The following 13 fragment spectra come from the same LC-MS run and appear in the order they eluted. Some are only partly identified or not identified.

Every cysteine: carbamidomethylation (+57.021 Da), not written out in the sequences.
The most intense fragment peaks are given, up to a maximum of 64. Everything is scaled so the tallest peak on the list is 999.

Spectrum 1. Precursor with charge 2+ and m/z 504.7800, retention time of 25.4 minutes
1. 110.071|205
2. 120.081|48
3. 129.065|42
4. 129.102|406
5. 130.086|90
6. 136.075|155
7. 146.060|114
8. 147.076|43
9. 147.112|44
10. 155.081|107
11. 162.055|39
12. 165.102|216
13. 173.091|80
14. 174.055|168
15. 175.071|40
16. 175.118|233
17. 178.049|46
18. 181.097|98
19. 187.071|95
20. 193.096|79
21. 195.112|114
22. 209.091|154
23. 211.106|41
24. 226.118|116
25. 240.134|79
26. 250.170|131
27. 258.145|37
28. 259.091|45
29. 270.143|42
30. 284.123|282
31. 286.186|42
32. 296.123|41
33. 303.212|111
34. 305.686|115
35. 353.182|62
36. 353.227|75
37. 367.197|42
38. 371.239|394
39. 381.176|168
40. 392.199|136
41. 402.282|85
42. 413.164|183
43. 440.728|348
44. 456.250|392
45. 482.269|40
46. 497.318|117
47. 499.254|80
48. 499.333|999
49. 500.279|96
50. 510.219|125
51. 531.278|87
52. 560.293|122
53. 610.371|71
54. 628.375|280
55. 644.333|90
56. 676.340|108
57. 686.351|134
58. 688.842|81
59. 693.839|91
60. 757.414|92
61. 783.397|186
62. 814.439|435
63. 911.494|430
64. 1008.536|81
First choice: PPGEEPVRK
Estimated probability: 90%
Mods: none
Formula: C44H73N13O14
Share of listed intensity explained: 51%
Bond coverage: 8 of 8
Protein match: Spindlin interactor and repressor of chromatin-binding protein (SPINDOC, Q9BUA3)
Ions assigned: y1-H2O 129.102 | y1-NH3 130.086 | y1 147.112 | b2 195.112 | y4++ 250.170 | PGE internal 284.123 | y2-NH3 286.186 | y2 303.212 | y5-H2O++ 305.686 | a4 353.182 | PVR internal 353.227 | b4 381.176 | y3 402.282 | PGEE internal 413.164 | y8++ 456.250 | EPVR internal 482.269 | y4 499.333 | b5 510.219 | y5-H2O 610.371 | y5 628.375 | y6 757.414 | y7 814.439 | y8 911.494

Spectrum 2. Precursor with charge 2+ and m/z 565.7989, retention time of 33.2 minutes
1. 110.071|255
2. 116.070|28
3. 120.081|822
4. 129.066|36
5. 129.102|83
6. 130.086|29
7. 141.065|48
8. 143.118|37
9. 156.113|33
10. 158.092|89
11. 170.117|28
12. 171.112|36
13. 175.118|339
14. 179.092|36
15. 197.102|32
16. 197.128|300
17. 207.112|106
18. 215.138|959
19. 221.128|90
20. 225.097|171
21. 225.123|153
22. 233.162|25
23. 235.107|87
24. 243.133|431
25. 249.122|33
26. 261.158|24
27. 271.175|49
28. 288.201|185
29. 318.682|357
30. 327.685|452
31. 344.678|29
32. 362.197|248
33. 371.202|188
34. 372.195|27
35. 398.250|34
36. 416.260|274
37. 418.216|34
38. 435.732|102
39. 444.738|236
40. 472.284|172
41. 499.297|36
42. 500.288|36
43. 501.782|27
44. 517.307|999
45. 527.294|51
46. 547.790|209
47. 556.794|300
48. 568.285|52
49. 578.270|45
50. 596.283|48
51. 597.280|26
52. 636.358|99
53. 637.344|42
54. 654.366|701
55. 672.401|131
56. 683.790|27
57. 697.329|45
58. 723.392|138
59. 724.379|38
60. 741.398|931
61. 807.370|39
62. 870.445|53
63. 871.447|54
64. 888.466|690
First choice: Q[Deamidated]LFSHTQLR
Estimated probability: 99%
Mods: deamidation on Q1
Formula: C50H79N15O15
Share of listed intensity explained: 84%
Bond coverage: 7 of 8
Protein match: Spindlin interactor and repressor of chromatin-binding protein (SPINDOC, Q9BUA3)
Ions assigned: Imm-H 110.071 | Imm-F 120.081 | y1-NH3 158.092 | y1 175.118 | SH-CO internal 197.102 | FS-CO internal 207.112 | a2 215.138 | SH internal 225.097 | b2-H2O 225.123 | LF-CO internal 233.162 | FS internal 235.107 | b2 243.133 | LF internal 261.158 | y2-NH3 271.175 | y2 288.201 | y5-H2O++ 318.682 | y5++ 327.685 | y6-H2O++ 362.197 | y6++ 371.202 | y3-H2O 398.250 | y3 416.260 | y7-H2O++ 435.732 | y7++ 444.738 | y4-H2O 499.297 | y4 517.307 | precursor-H2O++ 556.794 | b5-H2O 596.283 | y5-H2O 636.358 | y5-NH3 637.344 | y5 654.366 | b6-H2O 697.329 | y6-H2O 723.392 | y6 741.398 | y7-NH3 871.447 | y7 888.466

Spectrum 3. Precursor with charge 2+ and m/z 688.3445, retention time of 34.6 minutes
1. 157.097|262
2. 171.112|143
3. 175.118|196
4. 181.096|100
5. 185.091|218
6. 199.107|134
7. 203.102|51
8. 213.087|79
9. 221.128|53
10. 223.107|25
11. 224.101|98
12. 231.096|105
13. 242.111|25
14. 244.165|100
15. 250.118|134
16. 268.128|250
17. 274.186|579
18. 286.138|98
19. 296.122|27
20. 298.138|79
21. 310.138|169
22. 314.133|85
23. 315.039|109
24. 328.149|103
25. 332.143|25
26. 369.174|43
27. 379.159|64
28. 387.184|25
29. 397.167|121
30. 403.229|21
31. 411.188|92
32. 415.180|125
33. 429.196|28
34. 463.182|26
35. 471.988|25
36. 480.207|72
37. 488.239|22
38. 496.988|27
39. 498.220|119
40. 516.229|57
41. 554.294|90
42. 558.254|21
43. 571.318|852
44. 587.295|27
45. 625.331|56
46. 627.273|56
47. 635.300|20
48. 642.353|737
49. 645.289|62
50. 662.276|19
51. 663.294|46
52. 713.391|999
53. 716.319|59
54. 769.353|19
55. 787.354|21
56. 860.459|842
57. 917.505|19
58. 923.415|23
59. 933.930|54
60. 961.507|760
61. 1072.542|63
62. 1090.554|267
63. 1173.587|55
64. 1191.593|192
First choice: SPTETFAAPAEVR
Estimated probability: 99%
Mods: none
Formula: C60H94N16O21
Share of listed intensity explained: 88%
Bond coverage: 10 of 12
Protein match: Spindlin interactor and repressor of chromatin-binding protein (SPINDOC, Q9BUA3)
Ions assigned: a2 157.097 | PT-CO internal 171.112 | y1 175.118 | PT-H2O internal 181.096 | b2 185.091 | PT internal 199.107 | TE-CO internal 203.102 | TE-H2O internal 213.087 | TE internal 231.096 | b3-H2O 268.128 | y2 274.186 | b3 286.138 | PAE internal 298.138 | PTE-H2O internal 310.138 | TET-H2O internal 314.133 | PTE internal 328.149 | TET internal 332.143 | APAE internal 369.174 | a4 387.184 | b4-H2O 397.167 | y3 403.229 | b4 415.180 | PTET internal 429.196 | b5-H2O 498.220 | b5 516.229 | y5-NH3 554.294 | y5 571.318 | y11-H2O++ 587.295 | y6-NH3 625.331 | a6 635.300 | y6 642.353 | b6-H2O 645.289 | b6 663.294 | y7 713.391 | b7-H2O 716.319 | b8-H2O 787.354 | y8 860.459 | y9 961.507 | y10-H2O 1072.542 | y10 1090.554 | y11-H2O 1173.587 | y11 1191.593

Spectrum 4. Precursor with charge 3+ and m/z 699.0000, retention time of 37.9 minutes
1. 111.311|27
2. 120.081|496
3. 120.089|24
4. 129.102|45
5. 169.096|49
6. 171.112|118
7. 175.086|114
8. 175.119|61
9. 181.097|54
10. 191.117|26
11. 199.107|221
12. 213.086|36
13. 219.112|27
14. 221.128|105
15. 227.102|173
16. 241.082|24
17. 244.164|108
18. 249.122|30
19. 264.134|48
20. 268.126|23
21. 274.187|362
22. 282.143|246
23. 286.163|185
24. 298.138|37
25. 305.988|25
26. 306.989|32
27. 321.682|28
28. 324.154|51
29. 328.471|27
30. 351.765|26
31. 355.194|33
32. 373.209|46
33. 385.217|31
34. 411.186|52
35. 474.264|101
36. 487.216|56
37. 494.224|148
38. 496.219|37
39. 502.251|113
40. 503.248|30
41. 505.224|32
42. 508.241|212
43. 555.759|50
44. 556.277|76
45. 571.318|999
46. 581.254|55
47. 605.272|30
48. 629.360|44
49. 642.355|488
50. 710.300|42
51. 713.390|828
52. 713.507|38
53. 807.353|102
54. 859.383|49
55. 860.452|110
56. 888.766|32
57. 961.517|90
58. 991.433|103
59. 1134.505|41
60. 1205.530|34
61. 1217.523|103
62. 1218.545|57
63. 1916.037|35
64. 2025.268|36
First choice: PEPPSPDSPTETFAAPAEVR
Estimated probability: 99%
Mods: none
Formula: C92H139N23O33
Share of listed intensity explained: 77%
Bond coverage: 12 of 19
Protein match: Spindlin interactor and repressor of chromatin-binding protein (SPINDOC, Q9BUA3)
Ions assigned: Imm-F 120.081 | AP internal 169.096 | y1 175.119 | FA-CO internal 191.117 | a2 199.107 | PD internal 213.086 | FA internal 219.112 | TF-CO internal 221.128 | b2 227.102 | TF internal 249.122 | PPS-H2O internal 264.134 | y2 274.187 | PPS internal 282.143 | y5++ 286.163 | PAE internal 298.138 | y6++ 321.682 | b3 324.154 | y3-H2O 385.217 | EPPS internal 411.186 | y4 474.264 | PPSPD internal 494.224 | b5 508.241 | y5 571.318 | PPSPDS internal 581.254 | y6 642.355 | y7 713.390 | b8 807.353 | y8 860.452 | y9 961.517 | b11 1134.505 | b12-H2O 1217.523

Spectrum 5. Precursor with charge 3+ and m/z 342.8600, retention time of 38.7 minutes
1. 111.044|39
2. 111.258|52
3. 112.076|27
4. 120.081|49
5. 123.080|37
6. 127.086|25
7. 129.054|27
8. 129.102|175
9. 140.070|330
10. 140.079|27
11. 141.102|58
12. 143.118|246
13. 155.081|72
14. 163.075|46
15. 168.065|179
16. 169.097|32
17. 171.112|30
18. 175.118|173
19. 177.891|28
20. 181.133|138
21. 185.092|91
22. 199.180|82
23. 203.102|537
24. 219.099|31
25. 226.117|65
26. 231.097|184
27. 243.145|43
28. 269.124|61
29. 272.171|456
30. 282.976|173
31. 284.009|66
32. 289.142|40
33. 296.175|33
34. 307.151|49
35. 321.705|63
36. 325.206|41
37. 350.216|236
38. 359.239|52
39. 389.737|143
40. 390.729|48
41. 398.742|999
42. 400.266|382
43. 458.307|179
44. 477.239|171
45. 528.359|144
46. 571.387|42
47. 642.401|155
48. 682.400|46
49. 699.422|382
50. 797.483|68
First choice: TEPGNKKPR
Estimated probability: 99%
Mods: none
Formula: C43H75N15O14
Share of listed intensity explained: 58%
Bond coverage: 7 of 8
Protein match: Spindlin interactor and repressor of chromatin-binding protein (SPINDOC, Q9BUA3)
Ions assigned: PG-CO internal 127.086 | PG internal 155.081 | y1 175.118 | a2 203.102 | b2 231.097 | NK internal 243.145 | PGN internal 269.124 | y2 272.171 | y5++ 321.705 | y6++ 350.216 | y7++ 398.742 | y3 400.266 | y4 528.359 | y5 642.401 | y6-NH3 682.400 | y6 699.422

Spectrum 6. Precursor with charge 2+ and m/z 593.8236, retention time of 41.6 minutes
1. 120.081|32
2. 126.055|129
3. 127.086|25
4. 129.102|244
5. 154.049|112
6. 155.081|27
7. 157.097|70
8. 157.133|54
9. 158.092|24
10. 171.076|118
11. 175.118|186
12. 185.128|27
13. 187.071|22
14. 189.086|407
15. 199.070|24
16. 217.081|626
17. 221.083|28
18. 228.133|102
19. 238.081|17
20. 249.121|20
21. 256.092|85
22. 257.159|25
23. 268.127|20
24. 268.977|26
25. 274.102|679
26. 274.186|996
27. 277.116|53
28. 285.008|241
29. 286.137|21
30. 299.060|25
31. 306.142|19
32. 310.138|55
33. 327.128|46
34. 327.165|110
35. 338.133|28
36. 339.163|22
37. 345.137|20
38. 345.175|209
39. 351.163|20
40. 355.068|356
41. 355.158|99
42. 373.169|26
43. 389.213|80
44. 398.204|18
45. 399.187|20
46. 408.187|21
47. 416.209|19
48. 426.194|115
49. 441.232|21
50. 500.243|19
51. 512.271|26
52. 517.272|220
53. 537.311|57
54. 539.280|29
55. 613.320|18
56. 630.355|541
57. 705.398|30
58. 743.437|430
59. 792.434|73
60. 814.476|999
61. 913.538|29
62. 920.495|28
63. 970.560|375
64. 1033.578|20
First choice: SEGVALLQDVR
Estimated probability: 99%
Mods: none
Formula: C50H87N15O18
Share of listed intensity explained: 78%
Bond coverage: 9 of 10
Protein match: Spindlin interactor and repressor of chromatin-binding protein (SPINDOC, Q9BUA3)
Ions assigned: GV-CO internal 129.102 | GV internal 157.097 | AL-CO internal 157.133 | y1-NH3 158.092 | y1 175.118 | AL internal 185.128 | EG internal 187.071 | a2 189.086 | b2-H2O 199.070 | b2 217.081 | GVA internal 228.133 | b3-H2O 256.092 | y2-NH3 257.159 | EGV-H2O internal 268.127 | b3 274.102 | y2 274.186 | EGV internal 286.137 | a4 345.175 | b4-H2O 355.158 | b4 373.169 | y3 389.213 | b5-H2O 426.194 | y4-NH3 500.243 | y4 517.272 | b6-H2O 539.280 | y5 630.355 | y6 743.437 | y7 814.476 | y8 913.538 | y9 970.560

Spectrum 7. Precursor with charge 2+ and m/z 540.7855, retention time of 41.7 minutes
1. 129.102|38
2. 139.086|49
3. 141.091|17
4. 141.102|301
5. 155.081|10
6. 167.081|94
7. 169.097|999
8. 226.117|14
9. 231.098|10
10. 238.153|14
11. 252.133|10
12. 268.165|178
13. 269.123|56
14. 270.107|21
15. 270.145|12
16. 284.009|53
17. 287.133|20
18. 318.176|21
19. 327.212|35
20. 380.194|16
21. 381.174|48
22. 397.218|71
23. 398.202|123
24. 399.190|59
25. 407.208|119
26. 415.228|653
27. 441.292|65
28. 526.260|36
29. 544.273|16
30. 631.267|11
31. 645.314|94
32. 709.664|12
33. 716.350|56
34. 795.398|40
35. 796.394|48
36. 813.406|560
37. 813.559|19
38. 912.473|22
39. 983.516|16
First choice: PAVPATEPGNK
Estimated probability: 99%
Mods: none
Formula: C47H77N13O16
Share of listed intensity explained: 85%
Bond coverage: 8 of 10
Protein match: Spindlin interactor and repressor of chromatin-binding protein (SPINDOC, Q9BUA3)
Ions assigned: y1-H2O 129.102 | a2 141.102 | PG internal 155.081 | b2 169.097 | TE internal 231.098 | PAT-H2O internal 252.133 | b3 268.165 | PGN internal 269.123 | PAT internal 270.145 | y3 318.176 | y4-H2O 397.218 | y4-NH3 398.202 | y8++ 407.208 | y4 415.228 | y5-H2O 526.260 | y5 544.273 | y6 645.314 | y7 716.350 | y8-H2O 795.398 | y8 813.406 | y9 912.473 | y10 983.516

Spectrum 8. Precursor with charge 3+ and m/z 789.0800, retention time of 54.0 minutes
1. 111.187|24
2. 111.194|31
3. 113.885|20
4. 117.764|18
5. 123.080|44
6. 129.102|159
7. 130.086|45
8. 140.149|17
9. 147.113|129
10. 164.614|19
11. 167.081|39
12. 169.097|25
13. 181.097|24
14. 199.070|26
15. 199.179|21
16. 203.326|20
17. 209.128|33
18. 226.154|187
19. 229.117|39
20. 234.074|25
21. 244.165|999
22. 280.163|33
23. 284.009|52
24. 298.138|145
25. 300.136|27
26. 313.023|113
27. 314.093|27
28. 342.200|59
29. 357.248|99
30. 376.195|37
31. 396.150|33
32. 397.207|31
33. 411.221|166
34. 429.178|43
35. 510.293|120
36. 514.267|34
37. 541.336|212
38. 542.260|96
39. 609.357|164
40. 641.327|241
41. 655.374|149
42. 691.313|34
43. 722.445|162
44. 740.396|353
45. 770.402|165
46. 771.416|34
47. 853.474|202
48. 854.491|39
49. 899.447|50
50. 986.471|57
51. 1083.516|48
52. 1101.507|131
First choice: AARMPAEIVVLLDSEDNPSLPK
Estimated probability: 90%
Mods: none
Formula: C103H173N27O34S
Share of listed intensity explained: 64%
Bond coverage: 9 of 21
Protein match: Spindlin interactor and repressor of chromatin-binding protein (SPINDOC, Q9BUA3)
Ions assigned: y1-H2O 129.102 | y1-NH3 130.086 | y1 147.113 | PA internal 169.097 | y2-H2O 226.154 | LD internal 229.117 | y2 244.165 | PAE internal 298.138 | MPA internal 300.136 | EIV internal 342.200 | y3 357.248 | PAEI internal 411.221 | MPAE internal 429.178 | PAEIV internal 510.293 | y5 541.336 | y10-H2O++ 542.260 | PAEIVV internal 609.357 | y6 655.374 | y7 770.402 | y8 899.447 | y9 986.471 | y10 1101.507

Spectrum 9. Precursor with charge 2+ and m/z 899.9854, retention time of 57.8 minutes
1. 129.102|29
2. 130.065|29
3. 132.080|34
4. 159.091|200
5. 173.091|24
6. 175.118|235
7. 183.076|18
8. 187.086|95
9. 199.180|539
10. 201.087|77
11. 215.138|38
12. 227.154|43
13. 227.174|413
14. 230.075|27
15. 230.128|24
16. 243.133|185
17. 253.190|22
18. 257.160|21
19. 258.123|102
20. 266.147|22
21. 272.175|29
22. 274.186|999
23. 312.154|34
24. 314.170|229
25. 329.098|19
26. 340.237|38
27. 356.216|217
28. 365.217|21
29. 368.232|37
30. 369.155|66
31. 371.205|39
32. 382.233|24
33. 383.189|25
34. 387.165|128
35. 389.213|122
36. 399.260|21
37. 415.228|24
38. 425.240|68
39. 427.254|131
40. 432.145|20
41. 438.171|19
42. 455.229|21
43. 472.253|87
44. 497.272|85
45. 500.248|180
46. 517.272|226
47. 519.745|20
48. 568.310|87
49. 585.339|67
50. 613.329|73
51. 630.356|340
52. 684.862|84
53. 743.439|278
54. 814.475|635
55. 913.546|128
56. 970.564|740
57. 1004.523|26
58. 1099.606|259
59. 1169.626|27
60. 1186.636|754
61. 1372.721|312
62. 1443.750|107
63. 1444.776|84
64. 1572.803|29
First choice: ILEAWSEGVALLQDVR
Estimated probability: 99%
Mods: none
Formula: C81H131N21O25
Share of listed intensity explained: 87%
Bond coverage: 14 of 15
Protein match: Spindlin interactor and repressor of chromatin-binding protein (SPINDOC, Q9BUA3)
Ions assigned: Imm-W 159.091 | EA-CO internal 173.091 | y1 175.118 | EA-H2O internal 183.076 | a2 199.180 | EA internal 201.087 | LE-CO internal 215.138 | b2 227.174 | AW-CO internal 230.128 | LE internal 243.133 | y2-NH3 257.160 | AW internal 258.123 | y2 274.186 | LEA internal 314.170 | b3 356.216 | EAW-H2O internal 369.155 | y3-H2O 371.205 | EAW internal 387.165 | y3 389.213 | a4 399.260 | b4 427.254 | y4-NH3 500.248 | y4 517.272 | a5 585.339 | b5 613.329 | y5 630.356 | y6 743.439 | y7 814.475 | y8 913.546 | y9 970.564 | y10 1099.606 | b11 1169.626 | y11 1186.636 | y12 1372.721 | y13 1443.750 | y14 1572.803

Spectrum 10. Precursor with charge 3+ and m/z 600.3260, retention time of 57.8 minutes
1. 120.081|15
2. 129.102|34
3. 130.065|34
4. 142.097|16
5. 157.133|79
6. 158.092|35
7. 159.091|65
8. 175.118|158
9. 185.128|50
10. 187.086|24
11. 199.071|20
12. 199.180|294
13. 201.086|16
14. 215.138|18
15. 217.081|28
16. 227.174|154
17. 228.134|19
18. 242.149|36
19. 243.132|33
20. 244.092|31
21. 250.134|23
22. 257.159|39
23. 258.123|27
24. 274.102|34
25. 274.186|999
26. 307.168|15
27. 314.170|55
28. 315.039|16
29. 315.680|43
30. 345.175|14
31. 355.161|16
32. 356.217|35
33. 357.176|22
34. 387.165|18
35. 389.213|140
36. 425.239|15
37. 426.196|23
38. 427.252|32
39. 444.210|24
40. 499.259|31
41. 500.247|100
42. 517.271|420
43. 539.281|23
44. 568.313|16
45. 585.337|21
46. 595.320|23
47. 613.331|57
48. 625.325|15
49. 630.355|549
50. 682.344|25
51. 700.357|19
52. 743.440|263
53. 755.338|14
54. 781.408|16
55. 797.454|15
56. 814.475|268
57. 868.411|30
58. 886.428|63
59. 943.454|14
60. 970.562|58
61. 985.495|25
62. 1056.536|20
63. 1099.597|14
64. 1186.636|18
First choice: ILEAWSEGVALLQDVR
Estimated probability: 99%
Mods: none
Formula: C81H131N21O25
Share of listed intensity explained: 93%
Bond coverage: 14 of 15
Protein match: Spindlin interactor and repressor of chromatin-binding protein (SPINDOC, Q9BUA3)
Ions assigned: AL-CO internal 157.133 | y1-NH3 158.092 | Imm-W 159.091 | y1 175.118 | AL internal 185.128 | SE-H2O internal 199.071 | a2 199.180 | EA internal 201.086 | LE-CO internal 215.138 | SE internal 217.081 | b2 227.174 | GVA internal 228.134 | LQ internal 242.149 | LE internal 243.132 | QD internal 244.092 | y4-H2O++ 250.134 | y2-NH3 257.159 | AW internal 258.123 | SEG internal 274.102 | y2 274.186 | y5-NH3++ 307.168 | LEA internal 314.170 | y5++ 315.680 | b3 356.217 | LQD internal 357.176 | EAW internal 387.165 | y3 389.213 | b4 427.252 | y4-H2O 499.259 | y4-NH3 500.247 | y4 517.271 | a5 585.337 | b5-H2O 595.320 | b5 613.331 | y5 630.355 | b6 700.357 | y6 743.440 | y7-NH3 797.454 | y7 814.475 | b8-H2O 868.411 | b8 886.428 | y9 970.562 | b9 985.495 | b10 1056.536 | y10 1099.597 | y11 1186.636

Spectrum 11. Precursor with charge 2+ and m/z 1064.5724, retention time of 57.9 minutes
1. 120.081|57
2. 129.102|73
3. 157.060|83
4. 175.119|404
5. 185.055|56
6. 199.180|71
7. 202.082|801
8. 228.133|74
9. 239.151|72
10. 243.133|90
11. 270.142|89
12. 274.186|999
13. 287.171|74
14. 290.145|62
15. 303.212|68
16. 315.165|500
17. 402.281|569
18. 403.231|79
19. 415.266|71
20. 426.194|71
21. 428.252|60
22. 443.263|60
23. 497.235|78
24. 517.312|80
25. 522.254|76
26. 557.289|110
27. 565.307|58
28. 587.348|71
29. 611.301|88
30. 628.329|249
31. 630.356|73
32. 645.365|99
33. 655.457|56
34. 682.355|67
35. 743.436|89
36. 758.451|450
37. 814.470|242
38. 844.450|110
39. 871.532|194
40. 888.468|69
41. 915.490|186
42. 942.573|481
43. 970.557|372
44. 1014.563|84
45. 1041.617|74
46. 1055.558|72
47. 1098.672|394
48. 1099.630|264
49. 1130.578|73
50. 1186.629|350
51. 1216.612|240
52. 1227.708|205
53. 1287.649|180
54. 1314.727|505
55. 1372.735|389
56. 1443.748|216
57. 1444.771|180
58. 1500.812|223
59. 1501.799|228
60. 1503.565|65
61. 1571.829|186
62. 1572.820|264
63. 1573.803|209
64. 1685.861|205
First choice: unknown

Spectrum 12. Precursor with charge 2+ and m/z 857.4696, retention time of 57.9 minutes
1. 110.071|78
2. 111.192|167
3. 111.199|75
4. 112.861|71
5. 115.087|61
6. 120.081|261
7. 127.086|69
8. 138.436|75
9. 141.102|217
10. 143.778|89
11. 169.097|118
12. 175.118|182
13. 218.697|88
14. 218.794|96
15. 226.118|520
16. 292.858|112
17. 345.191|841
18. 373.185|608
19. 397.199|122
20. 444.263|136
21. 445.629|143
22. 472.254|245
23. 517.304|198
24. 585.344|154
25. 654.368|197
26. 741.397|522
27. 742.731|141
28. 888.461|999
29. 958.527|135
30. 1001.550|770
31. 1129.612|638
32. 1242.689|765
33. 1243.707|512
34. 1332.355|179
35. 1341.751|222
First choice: PAGFVLQLFSHTQLR
Estimated probability: 99%
Mods: none
Formula: C80H124N22O20
Share of listed intensity explained: 77%
Bond coverage: 11 of 14
Protein match: Spindlin interactor and repressor of chromatin-binding protein (SPINDOC, Q9BUA3)
Ions assigned: Imm-H 110.071 | Imm-F 120.081 | a2 141.102 | b2 169.097 | y1 175.118 | b3 226.118 | a4 345.191 | b4 373.185 | b5 472.254 | y4 517.304 | b6 585.344 | y5 654.368 | y6 741.397 | y7 888.461 | y8 1001.550 | y9 1129.612 | y10 1242.689 | y11 1341.751

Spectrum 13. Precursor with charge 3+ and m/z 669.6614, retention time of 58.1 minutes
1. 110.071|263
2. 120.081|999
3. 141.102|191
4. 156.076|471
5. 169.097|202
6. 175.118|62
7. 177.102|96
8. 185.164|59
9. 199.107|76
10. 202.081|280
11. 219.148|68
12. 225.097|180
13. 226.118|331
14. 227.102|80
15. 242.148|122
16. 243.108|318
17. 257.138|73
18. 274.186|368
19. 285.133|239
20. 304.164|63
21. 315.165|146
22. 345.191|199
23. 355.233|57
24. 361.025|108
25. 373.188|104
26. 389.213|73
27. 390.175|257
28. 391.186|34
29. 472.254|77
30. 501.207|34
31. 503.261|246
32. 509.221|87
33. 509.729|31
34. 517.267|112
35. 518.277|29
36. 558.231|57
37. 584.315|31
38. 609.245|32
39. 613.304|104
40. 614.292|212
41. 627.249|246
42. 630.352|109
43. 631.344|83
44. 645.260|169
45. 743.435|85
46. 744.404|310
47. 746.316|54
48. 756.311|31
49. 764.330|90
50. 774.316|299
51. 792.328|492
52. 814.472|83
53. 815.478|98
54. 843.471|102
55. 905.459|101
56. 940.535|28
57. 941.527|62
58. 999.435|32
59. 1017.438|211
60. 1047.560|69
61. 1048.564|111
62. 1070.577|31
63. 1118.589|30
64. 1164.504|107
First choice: HFTDGSFPAGFVLQLFSH
Estimated probability: 99%
Mods: none
Formula: C96H131N23O25
Share of listed intensity explained: 71%
Bond coverage: 14 of 17
Protein match: Spindlin interactor and repressor of chromatin-binding protein (SPINDOC, Q9BUA3)
Ions assigned: Imm-H 110.071 | Imm-F 120.081 | PA-CO internal 141.102 | y1 156.076 | PA internal 169.097 | y2-H2O 225.097 | PAG internal 226.118 | LQ internal 242.148 | y2 243.108 | a2 257.138 | b2 285.133 | GFV internal 304.164 | LQL internal 355.233 | FPAG internal 373.188 | y3 390.175 | PAGFV internal 472.254 | b4 501.207 | y4 503.261 | b10++ 509.221 | b5 558.231 | y5-H2O 613.304 | y5-NH3 614.292 | b6-H2O 627.249 | b6 645.260 | y6 744.404 | a7 764.330 | b7-H2O 774.316 | b7 792.328 | y7 843.471 | b10-H2O 999.435 | b10 1017.438 | y9 1047.560 | y10 1118.589 | b11 1164.504

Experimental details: The sample is from Homo sapiens. The experiment used HCD for fragmentation.